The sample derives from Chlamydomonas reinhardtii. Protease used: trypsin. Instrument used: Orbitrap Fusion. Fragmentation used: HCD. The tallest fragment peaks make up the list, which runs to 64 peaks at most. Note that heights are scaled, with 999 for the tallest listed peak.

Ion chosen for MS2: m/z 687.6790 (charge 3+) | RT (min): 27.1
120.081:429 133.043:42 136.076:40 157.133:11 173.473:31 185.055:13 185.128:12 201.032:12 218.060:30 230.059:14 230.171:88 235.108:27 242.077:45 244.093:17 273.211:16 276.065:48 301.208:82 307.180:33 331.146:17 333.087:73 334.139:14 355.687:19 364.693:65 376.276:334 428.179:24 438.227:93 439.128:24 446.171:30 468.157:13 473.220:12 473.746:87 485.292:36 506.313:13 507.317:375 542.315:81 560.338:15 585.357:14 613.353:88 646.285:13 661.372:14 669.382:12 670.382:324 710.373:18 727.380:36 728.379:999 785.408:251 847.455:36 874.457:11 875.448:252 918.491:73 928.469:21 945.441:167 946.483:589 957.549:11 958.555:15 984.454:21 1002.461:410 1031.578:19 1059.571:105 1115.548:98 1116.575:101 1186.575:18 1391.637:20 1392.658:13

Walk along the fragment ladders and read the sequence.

Precursor record: m/z 687.6790 | charge 3+ | neutral mass 2060.015 Da.

Reading the y ions from the C-terminus, with water plus a proton (19.018) as the start:
y1 376.276: +357.258 = K(+229.16)
y2 507.317: +131.041 = M
y3 670.382: +163.065 = Y
y4 785.408: +115.026 = D
y5 945.441: +160.033 = C(+57.02)
y6 1002.461: +57.020 = G
y7 1115.548: +113.087 = L/I
y8 1186.575: +71.027 = A
From the last y ion to the whole peptide (MH+): 874.45 = an unresolved gap

From the N-terminus, the b series, with one proton (1.007) as its origin:
b1 301.208: +300.201 = A with the terminal +229.16
b3 485.292: +184.084 = a gap that may be P + S (this step gives no order)
b4 542.315: +57.023 = G
b5 613.353: +71.038 = A
b6 728.379: +115.026 = D
b7 875.448: +147.069 = F
b8 946.483: +71.035 = A
b9 1059.571: +113.088 = L/I
b? 1391.637: +332.066 = an unresolved gap
Taking water and the last b ion from MH+ leaves 651.37 = an unresolved gap

Putting the steps together: [+229.1629]-A(184.084 Da)GADFALGC[+57.0215]DYMK[+229.1629]. This is not a full sequence. Read L as L or I.

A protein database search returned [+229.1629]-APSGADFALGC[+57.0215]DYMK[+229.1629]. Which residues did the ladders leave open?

184.084 Da is PS, whose residues add up to 184.085.
The whole peptide comes to 2060.011 Da, against 2060.015 measured.

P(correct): 99%
Peaks accounted for:
imm(F)	120.081
imm(C(cam))	133.043
imm(Y)	136.076
internal-AL-CO	157.133
internal-AL	185.128
internal-GC[+57.0215]	218.060
cleaved tag	230.171
internal-GAD	244.093
a1	273.211
internal-C[+57.0215]D	276.065
b1	301.208
internal-LGC[+57.0215]	331.146
internal-GC[+57.0215]D	333.087
internal-ADF	334.139
y1	376.276
internal-PSGAD	428.179
internal-C[+57.0215]DY	439.128
internal-LGC[+57.0215]D	446.171
y5²⁺	473.220
b3	485.292
y2	507.317
b4	542.315
a5	585.357
b5	613.353
y3	670.382
b6-H2O	710.373
b6	728.379
y4	785.408
a7	847.455
b7	875.448
a8	918.491
b8-H2O	928.469
y5	945.441
b8	946.483
y6-H2O	984.454
y6	1002.461
a9	1031.578
b9	1059.571
y7	1115.548
y8	1186.575
b12	1391.637